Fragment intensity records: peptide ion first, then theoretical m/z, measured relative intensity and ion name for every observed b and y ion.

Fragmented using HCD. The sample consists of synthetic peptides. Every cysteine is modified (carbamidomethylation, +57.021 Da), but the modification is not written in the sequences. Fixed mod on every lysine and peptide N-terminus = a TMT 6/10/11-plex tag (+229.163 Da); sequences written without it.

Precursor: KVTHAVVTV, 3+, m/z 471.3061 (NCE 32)
110.071	7	imm(H)
118.086	4	y1
219.134	25	y2
318.202	1	y3
394.276	5	b3++
462.805	49	b4++
498.324	100	b5++
547.858	70	b6++
597.392	20	b7++
647.916	1	b8++
787.544	2	b3

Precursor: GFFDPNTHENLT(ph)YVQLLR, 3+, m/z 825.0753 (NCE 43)
175.119	21	y1
287.192	12	b1
288.203	3	y2
401.287	4	y3
434.260	17	b2
529.346	7	y4
573.282	2	b8++
581.328	13	b3
628.414	6	y5
637.804	2	b9++
694.825	2	b10++
696.355	100	b4
791.477	8	y6
793.408	3	b5
907.451	9	b6
1008.499	5	b7

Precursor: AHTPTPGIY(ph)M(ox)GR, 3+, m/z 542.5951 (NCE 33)
175.119	1	y1
219.637	5	b2++
232.140	1	y2
270.161	12	b3++
301.207	4	b1
318.687	3	b4++
368.148	1	y5++
369.211	21	b5++
379.176	1	y3
396.659	1	y6++
438.266	22	b2
445.186	100	y7++
446.248	3	b7++
495.709	2	y8++
539.314	32	b3
544.236	4	y9++
622.206	5	y4
735.290	3	y5
737.414	17	b5
792.311	11	y6
889.364	30	y7
990.411	2	y8
1087.464	1	y9

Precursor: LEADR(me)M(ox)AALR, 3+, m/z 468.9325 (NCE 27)
175.119	63	y1
288.203	3	y2
289.160	8	y5++
343.254	4	b1
359.240	10	y3
374.218	100	y6++
414.742	28	b5++
430.277	24	y4
467.250	35	y8++
472.297	30	b2
488.260	7	b6++
523.779	12	b7++
531.772	6	y9++
543.334	4	b3
559.297	35	b8++
577.313	10	y5
615.839	45	b9++
658.361	47	b4

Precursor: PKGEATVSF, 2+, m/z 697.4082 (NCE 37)
166.086	11	y1
253.118	14	y2
435.776	33	b4++
471.295	44	b5++
521.818	100	b6++
571.353	28	b7++
614.869	17	b8++
741.502	1	b3
870.545	9	b4
941.582	9	b5
1042.630	12	b6
1141.698	2	b7

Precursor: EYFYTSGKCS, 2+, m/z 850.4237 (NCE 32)
266.081	3	y2
359.213	100	b1
522.276	77	b2
623.338	14	y3
669.345	85	b3
680.360	44	y4
717.887	43	b8++
767.392	63	y5
797.902	44	b9++
832.408	67	b4
868.440	86	y6
933.456	35	b5
1020.488	16	b6
1031.503	78	y7
1077.509	10	b7
1178.571	60	y8
1341.635	60	y9

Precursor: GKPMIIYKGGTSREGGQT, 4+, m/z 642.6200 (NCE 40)
120.066	16	y1
248.124	2	y2
287.192	18	b1
322.728	59	b2++
371.255	7	b3++
436.775	89	b4++
493.317	100	b5++
540.349	22	b8+++
549.859	54	b6++
559.356	7	b9+++
578.363	9	b10+++
612.046	9	b11+++
631.391	19	b7++
641.056	11	b12+++
644.450	13	b2
647.311	3	y6
653.849	9	y11++
734.343	6	y7
735.381	17	y12++
755.112	5	b15+++
774.119	5	b16+++
791.923	13	y13++
835.390	3	y8
872.543	9	b4
892.412	9	y9
913.985	3	y15++
949.433	42	y10
962.512	18	y16++
985.627	9	b5
1306.691	4	y11
1469.755	4	y12
1582.839	3	y13

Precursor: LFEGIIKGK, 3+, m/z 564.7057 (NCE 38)
343.254	59	b1
376.276	12	y1
395.781	18	y3++
433.297	45	y2
452.323	28	y4++
490.323	21	b2
508.865	9	y5++
537.376	64	y6++
601.897	36	y7++
619.365	27	b3
630.410	22	b7++
658.921	5	b8++
675.431	100	y8++
676.387	24	b4
789.471	17	b5
790.555	11	y3
902.555	9	b6
903.639	8	y4
1073.745	4	y6
1202.787	3	y7

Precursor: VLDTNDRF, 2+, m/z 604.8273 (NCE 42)
166.086	12	y1
322.187	82	y2
329.239	62	b1
437.214	6	y3
442.323	34	b2
522.288	6	b7++
557.350	100	b3
652.305	64	y5
658.397	23	b4
772.440	13	b5
880.416	16	y7
887.467	28	b6